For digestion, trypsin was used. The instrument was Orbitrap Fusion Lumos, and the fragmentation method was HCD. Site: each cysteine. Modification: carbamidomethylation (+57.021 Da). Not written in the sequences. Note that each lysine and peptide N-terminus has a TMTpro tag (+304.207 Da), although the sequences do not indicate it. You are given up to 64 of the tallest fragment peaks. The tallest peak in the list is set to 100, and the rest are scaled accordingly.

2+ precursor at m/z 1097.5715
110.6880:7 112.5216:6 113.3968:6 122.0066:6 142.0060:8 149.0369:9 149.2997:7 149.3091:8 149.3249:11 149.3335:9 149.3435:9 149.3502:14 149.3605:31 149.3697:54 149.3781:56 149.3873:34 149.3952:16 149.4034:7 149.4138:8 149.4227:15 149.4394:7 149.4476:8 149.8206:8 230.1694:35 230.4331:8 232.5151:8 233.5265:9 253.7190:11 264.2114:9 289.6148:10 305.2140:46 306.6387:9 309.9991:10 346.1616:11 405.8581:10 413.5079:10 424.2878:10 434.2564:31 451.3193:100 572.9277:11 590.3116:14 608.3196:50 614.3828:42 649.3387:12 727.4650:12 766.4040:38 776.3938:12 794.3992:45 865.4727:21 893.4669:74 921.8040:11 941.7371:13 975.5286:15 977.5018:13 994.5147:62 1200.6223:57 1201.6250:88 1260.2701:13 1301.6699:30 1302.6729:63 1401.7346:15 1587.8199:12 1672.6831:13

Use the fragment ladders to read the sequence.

Precursor m/z 1097.5715, charge 2+, neutral mass 2193.128 Da.

y ions read from the C-terminal end; the starting point is water plus a proton (19.018):
y1 451.3193: +432.3015 = K(+304.21)
y2 614.3828: +163.0635 = Y
y3 727.4650: +113.0822 = L/I
y? 1200.6223: +473.1573 = residues not identified by this step
y? 1301.6699: +101.0476 = T
Interval from the last y ion to the full peptide (MH+): 892.47 = residues not identified by this step

Start at 1.007 (a proton) and follow the b series from the N-terminus:
b1 434.2564: +433.2491 = E with the terminal +304.21
b3 608.3196: +174.0632 = a mass that would fit S + S
b4 794.3992: +186.0796 = W
b5 893.4669: +99.0677 = V
b6 994.5147: +101.0478 = T

Putting the steps together: E(174.0632 Da)WVT(473.1573 Da)LYK. This is not a full sequence. I and L are not distinguished.

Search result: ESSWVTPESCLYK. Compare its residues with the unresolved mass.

SS weighs 174.064, for the gap of 174.0632.
PESC[Carbamidomethyl] weighs 473.158, for the gap of 473.1573.
Whole peptide: calculated 2193.127 Da, measured 2193.128.

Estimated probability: 99%
Annotation: y(1)+ = 451.3193, y(2)+ = 614.3828, y(3)+ = 727.4650, y(7)+ = 1200.6223, y(8)+ = 1301.6699, b(1)+ = 434.2564, b(3)+ = 608.3196, b(4)+ = 794.3992, b(5)+ = 893.4669, b(6)+ = 994.5147, b(3)-H2O+ = 590.3116, b(4)-H2O+ = 776.3938, a(4)+ = 766.4040, a(5)+ = 865.4727, intact tag = 305.2140